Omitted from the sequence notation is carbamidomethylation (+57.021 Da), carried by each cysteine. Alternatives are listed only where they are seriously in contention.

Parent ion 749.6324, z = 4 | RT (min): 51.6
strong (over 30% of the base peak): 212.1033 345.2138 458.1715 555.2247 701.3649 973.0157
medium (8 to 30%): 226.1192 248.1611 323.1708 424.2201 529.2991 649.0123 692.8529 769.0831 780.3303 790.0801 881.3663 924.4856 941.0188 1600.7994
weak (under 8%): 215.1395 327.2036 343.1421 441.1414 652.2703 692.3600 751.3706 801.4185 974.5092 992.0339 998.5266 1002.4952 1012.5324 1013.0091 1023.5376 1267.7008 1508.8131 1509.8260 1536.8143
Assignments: 248.1611 y2, 323.1708 internal PPQ, 327.2036 y3-H2O, 343.1421 internal PNM, 345.2138 y3, 424.2201 internal PPQT, 458.1715 internal PNMD, 555.2247 internal PNMDP, 649.0123 y18^3, 790.0801 y22^3, 924.4856 y17^2, 941.0188 y18-CH4SO^2, 973.0157 y18^2, 1023.5376 y19^2, 1267.7008 y12
Peptide matches: {"VAPNMDPPQTPSAFM[+15.9949]KPRPSTPSSIPTK": "90%"}
Modifications: oxidation on M15
Calculated mass: 2994.4943 Da
Error: +2.1 ppm
Share of listed intensity explained: 62%
Backbone bonds with an ion: 7 of 27
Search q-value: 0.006
Order taken from the database: V1-D6, P7-Q9, S12-K16, P17-I25, T27-K28

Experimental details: In terms of species, the sample is from Arabidopsis thaliana. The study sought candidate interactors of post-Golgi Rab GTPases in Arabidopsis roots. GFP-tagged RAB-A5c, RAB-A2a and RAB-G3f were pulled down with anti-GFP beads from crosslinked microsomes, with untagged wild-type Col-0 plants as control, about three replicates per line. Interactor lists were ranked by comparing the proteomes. Proteins were cut into peptides with trypsin. Acquisition was done on Q Exactive.